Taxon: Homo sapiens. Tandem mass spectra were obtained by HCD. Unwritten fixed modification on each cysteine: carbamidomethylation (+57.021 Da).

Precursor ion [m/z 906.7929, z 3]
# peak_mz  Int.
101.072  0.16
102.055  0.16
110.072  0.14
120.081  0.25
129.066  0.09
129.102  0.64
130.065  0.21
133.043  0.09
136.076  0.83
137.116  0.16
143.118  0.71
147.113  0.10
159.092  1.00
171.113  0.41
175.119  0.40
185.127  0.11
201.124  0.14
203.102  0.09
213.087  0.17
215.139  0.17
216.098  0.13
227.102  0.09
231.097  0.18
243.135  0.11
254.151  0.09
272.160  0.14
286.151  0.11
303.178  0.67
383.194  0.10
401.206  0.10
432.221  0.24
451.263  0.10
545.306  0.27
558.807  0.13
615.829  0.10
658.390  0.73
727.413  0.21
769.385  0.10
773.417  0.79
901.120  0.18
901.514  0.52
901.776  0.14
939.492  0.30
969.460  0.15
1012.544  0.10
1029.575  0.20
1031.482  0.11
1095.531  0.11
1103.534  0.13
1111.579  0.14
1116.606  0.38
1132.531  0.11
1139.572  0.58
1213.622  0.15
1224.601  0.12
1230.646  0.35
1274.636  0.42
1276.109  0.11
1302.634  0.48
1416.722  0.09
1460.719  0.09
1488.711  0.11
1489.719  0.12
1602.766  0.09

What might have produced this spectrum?
AVTELGRPDAEYWNSQKDLLEQR
Estimated confidence: 0.99

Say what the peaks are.
101.072 = Imm-Q, 102.055 = Imm-E, 136.076 = Imm-Y, 143.118 = a2+, 159.092 = Imm-W, 171.113 = b2+, 175.119 = y1+, 201.124 = int(VT), 203.102 = int(TE-CO), 213.087 = int(PD), 215.139 = int(EL-CO), 216.098 = int(SQ), 231.097 = int(TE), 243.135 = int(EL), 254.151 = b3-H2O+, 272.160 = b3+, 286.151 = y2-NH3+, 303.178 = y2+, 383.194 = b4-H2O+, 401.206 = b4+, 432.221 = y3+, 451.263 = y7++, 545.306 = y4+, 558.807 = y9++, 615.829 = y10++, 658.390 = y5+, 727.413 = b7+, 773.417 = y6+, 901.120 = parent-NH3+++, 901.514 = y7+, 939.492 = b9+, 1012.544 = y8-NH3+, 1029.575 = y8+, 1111.579 = a11+, 1116.606 = y9+, 1139.572 = b11+, 1213.622 = y10-NH3+, 1230.646 = y10+, 1274.636 = y21++, 1302.634 = b12+, 1416.722 = y11+, 1460.719 = a13+, 1488.711 = b13+, 1489.719 = b13+ 13C, 1602.766 = b14+

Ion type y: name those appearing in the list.
y1, y2, y3, y4, y5, y6, y7, y8, y9, y10, y11 and y21.

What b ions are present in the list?
b2, b3, b4, b7, b9, b11, b12, b13 and b14.

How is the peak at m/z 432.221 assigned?
Ion y3+ is the peak at m/z 432.221: the last 3 residues (EQR), charge 1+.

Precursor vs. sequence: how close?
We calculate m/z 906.7876, so the error is +5.9 ppm.